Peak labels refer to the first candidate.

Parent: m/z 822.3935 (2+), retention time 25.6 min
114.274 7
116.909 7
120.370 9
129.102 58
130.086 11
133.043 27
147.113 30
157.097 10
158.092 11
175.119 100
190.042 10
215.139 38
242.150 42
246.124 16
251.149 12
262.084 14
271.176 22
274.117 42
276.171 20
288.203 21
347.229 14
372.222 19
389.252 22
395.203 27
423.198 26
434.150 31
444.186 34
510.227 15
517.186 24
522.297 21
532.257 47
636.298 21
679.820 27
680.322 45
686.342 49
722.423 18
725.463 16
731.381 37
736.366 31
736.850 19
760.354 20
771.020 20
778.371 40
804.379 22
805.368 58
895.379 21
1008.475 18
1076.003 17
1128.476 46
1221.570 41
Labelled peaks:
147.113 → y1
347.229 → y3
636.298 → y5
1221.570 → y10
679.820 → y11 2+
736.366 → y12 2+
423.198 → b4
510.227 → b5
895.379 → b8
1008.475 → b9
129.102 → y1-H2O
130.086 → y1-NH3
731.381 → y6-H2O
395.203 → a4
133.043 → immonium C(cam)
Peptide: GDIHSQQEIC(cam)ESLK
Certainty: 0.99
PTMs: carbamidomethylation on C10
Chemical formula: C67H110N20O26S
Theoretical neutral mass: 1642.7621 Da
Error: +6.3 ppm
Intensity explained: 30%
Backbone bonds with an ion: 8 of 13
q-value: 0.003
Observed mass: 1642.772 Da
Order taken from the database: G1-D2, Q6-E8, C10-E11, S12-L13

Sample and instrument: Peptides were generated by digestion with trypsin. The technique used to fragment the peptides was HCD.